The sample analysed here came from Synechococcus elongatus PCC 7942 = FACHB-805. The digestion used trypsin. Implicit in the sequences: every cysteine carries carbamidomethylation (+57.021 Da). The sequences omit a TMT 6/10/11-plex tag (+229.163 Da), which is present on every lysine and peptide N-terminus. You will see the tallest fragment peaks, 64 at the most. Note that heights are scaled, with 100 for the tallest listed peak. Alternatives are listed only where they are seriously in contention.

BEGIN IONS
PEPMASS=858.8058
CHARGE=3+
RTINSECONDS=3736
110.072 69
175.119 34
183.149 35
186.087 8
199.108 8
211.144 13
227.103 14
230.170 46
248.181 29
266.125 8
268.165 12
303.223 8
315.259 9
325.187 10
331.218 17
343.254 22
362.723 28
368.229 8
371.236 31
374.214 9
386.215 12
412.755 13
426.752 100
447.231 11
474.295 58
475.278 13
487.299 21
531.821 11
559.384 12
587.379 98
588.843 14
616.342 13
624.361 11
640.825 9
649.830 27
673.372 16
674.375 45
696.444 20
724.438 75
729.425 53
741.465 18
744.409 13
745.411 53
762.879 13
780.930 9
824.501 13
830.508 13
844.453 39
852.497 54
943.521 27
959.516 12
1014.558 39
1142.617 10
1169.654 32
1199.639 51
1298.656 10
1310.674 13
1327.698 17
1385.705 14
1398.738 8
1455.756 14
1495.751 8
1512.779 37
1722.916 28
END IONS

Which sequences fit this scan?
IMIHQPLGGAQGQAVDIEIQAR
Probability: 0.99
Next best: -

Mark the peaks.
426.752 = b5++; 587.379 = b3+; 724.438 = b4+; 110.072 = imm(H); 474.295 = b2+; 852.497 = b5+; 729.425 = y6+; 1199.639 = y11+; 230.170 = cleaved tag; 844.453 = y7+; 1014.558 = y9+; 1512.779 = y15+; 183.149 = internal-PL-CO; 175.119 = y1+; 362.723 = b4++; 1722.916 = y17+; 943.521 = y8+; 343.254 = b1+; 487.299 = y4+; 696.444 = a4+; 1327.698 = y12+; 588.843 = b9++; 1455.756 = y14+; 824.501 = a5+; 616.342 = y5+; 475.278 = b6++; 1310.674 = y12-NH3+; 211.144 = internal-PL; 559.384 = a3+; 268.165 = internal-PLG; 531.821 = b7++; 624.361 = b10++; 325.187 = internal-PLGG; 1142.617 = y10+; 315.259 = a1+; 780.930 = b13++; 374.214 = y3+; 266.125 = internal-HQ; 1398.738 = y13+; 1495.751 = y15-NH3+; 186.087 = internal-QG

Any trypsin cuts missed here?
It has none.

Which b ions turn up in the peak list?
b1, b2, b3, b4, b5, b6, b7, b9, b10 and b13.

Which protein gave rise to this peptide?
ATP-dependent Clp protease proteolytic subunit 2 (clpP2, O34125), residues 154 to 175.

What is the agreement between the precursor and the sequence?
Error in ppm: +0.2 (calculated m/z 858.8056).